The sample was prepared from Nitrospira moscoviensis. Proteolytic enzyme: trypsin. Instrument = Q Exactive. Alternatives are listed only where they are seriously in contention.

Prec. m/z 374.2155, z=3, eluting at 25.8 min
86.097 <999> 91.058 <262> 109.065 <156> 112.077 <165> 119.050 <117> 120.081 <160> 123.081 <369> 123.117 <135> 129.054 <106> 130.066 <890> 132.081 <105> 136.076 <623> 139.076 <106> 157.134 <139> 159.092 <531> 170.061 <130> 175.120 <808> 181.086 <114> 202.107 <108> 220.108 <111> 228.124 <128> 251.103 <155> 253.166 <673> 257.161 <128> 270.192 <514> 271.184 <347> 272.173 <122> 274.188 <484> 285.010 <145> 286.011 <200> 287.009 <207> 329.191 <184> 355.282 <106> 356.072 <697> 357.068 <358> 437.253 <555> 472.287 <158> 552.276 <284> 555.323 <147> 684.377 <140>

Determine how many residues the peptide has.
8 amino acid residues.

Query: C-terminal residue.
It is arginine (R).

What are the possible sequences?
{"LRIWDYVR": "99%"}

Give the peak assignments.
[(86.10, "imm(L/I)"), (136.08, "imm(Y)"), (159.09, "imm(W)"), (175.12, "y1"), (253.17, "b2-NH3"), (257.16, "y2-NH3"), (270.19, "b2"), (274.19, "y2"), (355.28, "a3"), (437.25, "y3"), (552.28, "y4"), (684.38, "b5")]

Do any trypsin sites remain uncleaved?
1 altogether: after R2.